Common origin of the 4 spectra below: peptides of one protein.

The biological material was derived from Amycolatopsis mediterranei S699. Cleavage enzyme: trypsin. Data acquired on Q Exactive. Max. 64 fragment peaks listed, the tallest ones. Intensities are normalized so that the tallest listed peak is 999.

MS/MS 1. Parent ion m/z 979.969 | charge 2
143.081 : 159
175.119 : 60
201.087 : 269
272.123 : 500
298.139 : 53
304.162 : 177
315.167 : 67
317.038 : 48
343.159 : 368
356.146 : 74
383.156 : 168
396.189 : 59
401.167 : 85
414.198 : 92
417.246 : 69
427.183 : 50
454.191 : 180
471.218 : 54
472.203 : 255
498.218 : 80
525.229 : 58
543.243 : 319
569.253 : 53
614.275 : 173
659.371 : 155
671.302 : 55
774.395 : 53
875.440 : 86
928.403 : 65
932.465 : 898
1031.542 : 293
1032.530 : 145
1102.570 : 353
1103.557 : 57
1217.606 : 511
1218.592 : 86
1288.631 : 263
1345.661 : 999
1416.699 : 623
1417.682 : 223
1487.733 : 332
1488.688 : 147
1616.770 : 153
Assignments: {"y1 +R": 175.119, "y2 +E": 304.162, "y3 +I": 417.246, "y5 +EL": 659.371, "y6 +D": 774.395, "y7 +T": 875.440, "y8 +G": 932.465, "y9 +V": 1031.542, "y10 +A": 1102.570, "y11 +D": 1217.606, "y12 +A": 1288.631, "y13 +G": 1345.661, "y14 +A": 1416.699, "y15 +A": 1487.733, "y16 +E": 1616.770, "b2 +AA": 143.081, "b3 +E": 272.123, "b4 +A": 343.159, "b5 +E": 472.203, "b6 +A": 543.243, "b7 +A": 614.275, "b8 +G": 671.302, "b11 +ADA": 928.403, "b5-H2O": 454.191, "b6-H2O": 525.229, "a4": 315.167, "internal AE": 201.087, "internal AEAE": 401.167}
Rank 1: AAEAEAAGADAVGTDELIER
Confidence: confident
Runners-up: none found

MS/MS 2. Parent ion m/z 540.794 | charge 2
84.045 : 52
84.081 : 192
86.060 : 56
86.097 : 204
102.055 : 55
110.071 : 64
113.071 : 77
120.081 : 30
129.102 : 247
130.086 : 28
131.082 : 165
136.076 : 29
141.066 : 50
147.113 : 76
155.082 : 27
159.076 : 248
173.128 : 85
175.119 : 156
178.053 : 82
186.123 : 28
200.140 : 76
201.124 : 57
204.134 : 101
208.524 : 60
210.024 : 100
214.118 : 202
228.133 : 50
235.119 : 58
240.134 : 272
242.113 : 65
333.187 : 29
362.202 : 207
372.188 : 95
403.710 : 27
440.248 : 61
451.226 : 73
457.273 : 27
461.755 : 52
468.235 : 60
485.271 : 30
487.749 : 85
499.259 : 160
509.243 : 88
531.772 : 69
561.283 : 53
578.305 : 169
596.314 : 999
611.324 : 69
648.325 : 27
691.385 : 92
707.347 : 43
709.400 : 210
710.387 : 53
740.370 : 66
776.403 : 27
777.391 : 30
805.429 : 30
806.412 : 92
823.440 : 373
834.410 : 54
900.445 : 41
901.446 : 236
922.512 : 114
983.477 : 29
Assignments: {"y1 +K": 147.113, "y2 +G": 204.134, "y4 +GT": 362.202, "y5 +H": 499.259, "y6 +P": 596.314, "y7 +L": 709.400, "y8 +N": 823.440, "y9 +V": 922.512, "y9++": 461.755, "b2 +GT": 159.076, "b4 +VN": 372.188, "b5 +L": 485.271, "b8 +PHG": 776.403, "y1-H2O": 129.102, "y1-NH3": 130.086, "y2-H2O": 186.123, "y6-H2O": 578.305, "y7-H2O": 691.385, "y8-H2O": 805.429, "y8-NH3": 806.412, "y8-NH3++": 403.710, "b2-H2O": 141.066, "b3-H2O": 240.134, "a2": 131.082, "a5": 457.273, "internal TV-CO": 173.128, "internal NL-CO": 200.140, "internal TV": 201.124, "internal VN": 214.118, "internal NL": 228.133, "internal PH": 235.119, "imm. K-NH3": 84.081, "imm. L/I": 86.097, "imm. H": 110.071}
Rank 1: GTVNLPHGTGK
Confidence: confident
Runners-up: none found

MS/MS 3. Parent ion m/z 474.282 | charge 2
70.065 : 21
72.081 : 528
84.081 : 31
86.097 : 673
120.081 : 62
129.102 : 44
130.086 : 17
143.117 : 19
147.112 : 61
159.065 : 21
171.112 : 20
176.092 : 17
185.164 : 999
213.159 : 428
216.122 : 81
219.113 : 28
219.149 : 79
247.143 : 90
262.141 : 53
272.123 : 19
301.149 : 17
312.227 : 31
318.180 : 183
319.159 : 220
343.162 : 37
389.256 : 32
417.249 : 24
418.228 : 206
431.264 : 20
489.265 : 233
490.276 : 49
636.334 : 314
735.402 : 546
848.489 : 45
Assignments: {"y1 +K": 147.112, "y2 +D": 262.141, "y3 +G": 319.159, "y4 +V": 418.228, "y5 +A": 489.265, "y6 +F": 636.334, "y7 +V": 735.402, "y8 +I": 848.489, "b2 +VI": 213.159, "b3 +V": 312.227, "y1-H2O": 129.102, "y1-NH3": 130.086, "y3-H2O": 301.149, "a2": 185.164, "internal AV-CO": 143.117, "internal AV": 171.112, "internal FA": 219.113, "internal VF-CO": 219.149, "internal VF": 247.143, "internal VGD": 272.123, "internal VFA": 318.180, "internal AVGD": 343.162, "internal VFAV": 417.249, "internal IVFA": 431.264, "imm. V": 72.081, "imm. K-NH3": 84.081, "imm. L/I": 86.097, "imm. F": 120.081}
Rank 1: VIVFAVGDK
Confidence: confident
Runners-up: none found

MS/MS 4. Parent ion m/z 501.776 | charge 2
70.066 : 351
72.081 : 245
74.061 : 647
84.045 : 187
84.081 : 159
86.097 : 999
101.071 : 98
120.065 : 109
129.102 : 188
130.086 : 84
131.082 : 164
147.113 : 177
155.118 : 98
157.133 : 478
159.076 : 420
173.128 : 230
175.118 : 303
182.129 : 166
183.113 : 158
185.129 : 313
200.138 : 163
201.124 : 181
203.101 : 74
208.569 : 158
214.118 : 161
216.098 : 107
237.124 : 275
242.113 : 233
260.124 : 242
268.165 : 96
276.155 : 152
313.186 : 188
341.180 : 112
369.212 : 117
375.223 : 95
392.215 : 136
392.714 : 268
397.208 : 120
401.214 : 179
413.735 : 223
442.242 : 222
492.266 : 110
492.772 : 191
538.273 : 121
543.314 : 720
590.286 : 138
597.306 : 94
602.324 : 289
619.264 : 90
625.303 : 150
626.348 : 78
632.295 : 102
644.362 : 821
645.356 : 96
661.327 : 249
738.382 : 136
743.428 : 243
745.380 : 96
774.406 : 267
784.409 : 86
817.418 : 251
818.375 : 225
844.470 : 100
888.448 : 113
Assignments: {"y1 +K": 147.113, "y2 +E": 276.155, "y3 +V": 375.223, "y5 +PA": 543.314, "y6 +T": 644.362, "y7 +V": 743.428, "y8 +T": 844.470, "b2 +TG": 159.076, "b3 +T": 260.124, "y1-H2O": 129.102, "y1-NH3": 130.086, "y6-H2O": 626.348, "y8-H2O++": 413.735, "b3-H2O": 242.113, "b4-H2O": 341.180, "a1": 74.061, "a2": 131.082, "prec-H2O++": 492.772, "internal PAV": 268.165, "internal VTPA": 369.212, "internal PAVE": 397.208, "imm. P": 70.066, "imm. V": 72.081, "imm. E-H2O": 84.045, "imm. K-NH3": 84.081}
Rank 1: TGTVTPAVEK
Confidence: confident
Runners-up: none found

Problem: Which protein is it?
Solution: Large ribosomal subunit protein uL1 (rplA, A0A9R0NR46).

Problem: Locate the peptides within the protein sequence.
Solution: GTVNLPHGTGK (61-71), VIVFAVGDK (75-83), AAEAEAAGADAVGTDELIER (84-103), TGTVTPAVEK (142-151).

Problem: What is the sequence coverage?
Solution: Of the 239 residues in the protein, the peptides cover 50, or 21%.